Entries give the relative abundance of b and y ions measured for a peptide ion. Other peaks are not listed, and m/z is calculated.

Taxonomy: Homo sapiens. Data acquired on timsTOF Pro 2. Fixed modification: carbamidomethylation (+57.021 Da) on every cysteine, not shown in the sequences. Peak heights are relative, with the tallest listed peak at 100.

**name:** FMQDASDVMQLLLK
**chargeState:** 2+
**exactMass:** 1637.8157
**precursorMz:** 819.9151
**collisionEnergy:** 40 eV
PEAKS
260.197 | 15 y2
279.116 | 25 b2
373.281 | 38 y3
407.175 | 45 b3
486.365 | 35 y4
522.202 | 46 b4
593.239 | 21 b5
614.424 | 50 y5
680.271 | 6 b6
745.464 | 70 y6
795.298 | 5 b7
844.532 | 27 y7
894.366 | 13 b8
959.559 | 59 y8
1025.407 | 3 b9
1046.591 | 100 y9
1117.629 | 56 y10
1153.465 | 9 b10
1232.656 | 63 y11
1266.549 | 9 b11
1360.714 | 23 y12
1379.633 | 3 b12
1491.755 | 6 y13
1492.717 | 2 b13

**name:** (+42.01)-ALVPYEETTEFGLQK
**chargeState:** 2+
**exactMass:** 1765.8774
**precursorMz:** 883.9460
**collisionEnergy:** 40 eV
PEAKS
326.207 | 74 b3
721.388 | 100 y6
822.436 | 10 y7
923.483 | 43 y8
1181.568 | 31 y10
1441.685 | 68 y12

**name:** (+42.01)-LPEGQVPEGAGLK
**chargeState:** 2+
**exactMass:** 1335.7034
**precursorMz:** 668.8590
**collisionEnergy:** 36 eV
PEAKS
260.197 | 71 y2
445.277 | 71 y5
671.372 | 62 y7
892.441 | 83 b8
955.521 | 54 y10
1077.521 | 56 b11
1190.605 | 100 b12

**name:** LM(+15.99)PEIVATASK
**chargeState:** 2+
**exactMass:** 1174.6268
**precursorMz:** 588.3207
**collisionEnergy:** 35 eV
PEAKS
234.145 | 76 y2
406.230 | 81 y4
477.267 | 73 y5
576.335 | 14 y6
600.306 | 89 b5
689.419 | 92 y7
770.412 | 100 b7
915.515 | 93 y9

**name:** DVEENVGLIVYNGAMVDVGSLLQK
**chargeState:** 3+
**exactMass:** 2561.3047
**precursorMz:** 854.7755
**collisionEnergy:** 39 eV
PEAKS
344.145 | 41 b3
473.188 | 100 b4
587.231 | 93 b5
588.372 | 67 y5
645.393 | 62 y6
686.299 | 14 b6
743.321 | 99 b7
744.461 | 11 y7
797.419 | 70 y15 2+
856.405 | 59 b8
859.488 | 73 y8
958.557 | 77 y9
969.489 | 11 b9
1068.557 | 37 b10
1089.597 | 28 y10
1160.634 | 43 y11
1217.656 | 72 y12
1231.620 | 12 b11
1331.699 | 27 y13

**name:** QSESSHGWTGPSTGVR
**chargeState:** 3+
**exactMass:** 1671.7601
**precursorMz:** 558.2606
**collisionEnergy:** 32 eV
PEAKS
308.674 | 56 y6 2+
331.209 | 65 y3
357.146 | 91 b7 2+
432.257 | 62 y4
519.205 | 30 b5
519.289 | 66 y5
577.789 | 100 y11 2+
616.341 | 50 y6
621.305 | 52 y12 2+
656.263 | 38 b6
673.363 | 100 y7
700.297 | 34 b14 2+
713.285 | 30 b7
729.342 | 74 y14 2+
774.410 | 55 y8
960.490 | 42 y9
1017.511 | 51 y10

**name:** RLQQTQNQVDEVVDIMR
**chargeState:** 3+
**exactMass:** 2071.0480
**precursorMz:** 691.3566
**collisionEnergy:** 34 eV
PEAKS
270.192 | 34 b2
378.212 | 56 b6 2+
398.251 | 70 b3
419.243 | 27 y3
435.233 | 44 b7 2+
499.262 | 60 b8 2+
526.310 | 48 b4
534.270 | 31 y4
548.797 | 52 b9 2+
606.310 | 55 b10 2+
627.357 | 19 b5
633.339 | 38 y5
670.831 | 43 b11 2+
723.356 | 43 y12 2+
732.407 | 62 y6
755.416 | 100 b6
827.413 | 31 b14 2+
861.450 | 35 y7
869.459 | 64 b7
976.477 | 29 y8
997.517 | 23 b8
1075.545 | 6 y9
1096.586 | 16 b9
1203.604 | 15 y10
1317.647 | 30 y11
1340.655 | 23 b11

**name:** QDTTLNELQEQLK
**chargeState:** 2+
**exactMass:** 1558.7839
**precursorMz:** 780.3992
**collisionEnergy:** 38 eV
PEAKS
244.093 | 100 b2
345.140 | 67 b3
388.255 | 54 y3
446.188 | 54 b4
517.298 | 72 y4
559.272 | 42 b5
645.357 | 37 y5
673.315 | 24 b6
758.441 | 24 y6
802.358 | 50 b7
887.483 | 63 y7
1001.526 | 59 y8
1114.610 | 7 y9
1215.658 | 7 y10
1316.706 | 48 y11
1431.733 | 39 y12

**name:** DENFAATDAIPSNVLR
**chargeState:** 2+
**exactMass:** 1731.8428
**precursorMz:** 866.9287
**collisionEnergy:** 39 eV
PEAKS
288.203 | 24 y2
359.120 | 68 b3
506.188 | 68 b4
577.225 | 85 b5
648.262 | 64 b6
685.399 | 79 y6
749.310 | 64 b7
798.483 | 96 y7
864.337 | 37 b8
869.520 | 62 y8
935.374 | 100 b9
984.547 | 25 y9
1048.458 | 37 b10
1085.595 | 50 y10
1156.632 | 40 y11
1227.669 | 19 y12

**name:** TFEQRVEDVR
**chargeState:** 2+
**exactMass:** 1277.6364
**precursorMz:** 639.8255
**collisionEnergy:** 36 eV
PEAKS
274.187 | 100 y2
378.166 | 16 b3
518.257 | 22 y4
617.325 | 9 y5
662.326 | 20 b5
761.394 | 28 b6
1005.464 | 84 b8
1104.532 | 7 b9

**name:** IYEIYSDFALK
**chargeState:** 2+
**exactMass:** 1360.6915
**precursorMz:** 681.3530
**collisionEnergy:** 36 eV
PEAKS
260.197 | 69 y2
277.155 | 73 b2
331.234 | 90 y3
406.197 | 98 b3
478.302 | 68 y4
593.329 | 43 y5
680.361 | 97 y6
682.345 | 27 b5
843.425 | 100 y7
956.509 | 20 y8
1085.551 | 93 y9
1248.615 | 10 y10